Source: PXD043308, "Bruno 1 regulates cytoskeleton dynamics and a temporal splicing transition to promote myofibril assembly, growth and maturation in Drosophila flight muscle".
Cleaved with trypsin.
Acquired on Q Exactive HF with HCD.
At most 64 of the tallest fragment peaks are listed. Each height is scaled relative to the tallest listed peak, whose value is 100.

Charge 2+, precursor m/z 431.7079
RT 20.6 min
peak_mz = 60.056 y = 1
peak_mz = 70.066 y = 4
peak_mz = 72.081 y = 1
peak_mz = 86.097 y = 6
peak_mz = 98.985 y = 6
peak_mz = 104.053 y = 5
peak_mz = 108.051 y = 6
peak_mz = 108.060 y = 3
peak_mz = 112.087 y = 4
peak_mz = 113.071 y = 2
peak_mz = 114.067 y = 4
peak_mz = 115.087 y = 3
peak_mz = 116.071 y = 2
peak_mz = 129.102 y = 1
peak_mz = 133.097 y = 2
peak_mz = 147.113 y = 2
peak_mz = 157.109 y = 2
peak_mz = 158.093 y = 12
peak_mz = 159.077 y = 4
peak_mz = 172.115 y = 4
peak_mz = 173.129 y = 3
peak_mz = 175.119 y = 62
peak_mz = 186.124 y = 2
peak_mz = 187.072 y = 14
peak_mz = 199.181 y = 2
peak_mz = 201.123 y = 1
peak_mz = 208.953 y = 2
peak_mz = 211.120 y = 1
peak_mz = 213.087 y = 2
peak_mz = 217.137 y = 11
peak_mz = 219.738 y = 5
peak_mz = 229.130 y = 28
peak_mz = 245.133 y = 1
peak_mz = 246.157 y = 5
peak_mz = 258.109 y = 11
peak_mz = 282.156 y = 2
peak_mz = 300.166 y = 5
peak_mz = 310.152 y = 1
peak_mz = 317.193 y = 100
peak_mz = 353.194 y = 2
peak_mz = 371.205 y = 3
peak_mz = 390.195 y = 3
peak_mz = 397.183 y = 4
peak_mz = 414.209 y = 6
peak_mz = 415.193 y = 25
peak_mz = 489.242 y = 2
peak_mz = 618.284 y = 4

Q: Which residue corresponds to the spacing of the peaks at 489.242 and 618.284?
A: Difference 129.042, in line with glutamate (E) (residue mass 129.043).

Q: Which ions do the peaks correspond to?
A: y1 (175.119), y2 (246.157), y4 (489.242), y5 (618.284), b2 (245.133), y1-H2O (157.109), y1-NH3 (158.093), y2-NH3 (229.130), a2 (217.137), imm. L/I (86.097), imm. M (104.053), imm. R-NH3 (112.087)

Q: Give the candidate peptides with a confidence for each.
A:
1. MIEENAR (prob. 85%)

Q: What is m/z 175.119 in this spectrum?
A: m/z 175.119 represents y1, namely the last residue (R), charge 1+.

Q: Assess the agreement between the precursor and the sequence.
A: Using the theoretical m/z of 431.7080, one obtains an error of -0.2 ppm.

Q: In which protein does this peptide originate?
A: Limpet, isoform K (Lmpt, Q7KUQ6), residues 337 to 343.

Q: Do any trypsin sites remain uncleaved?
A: No missed sites.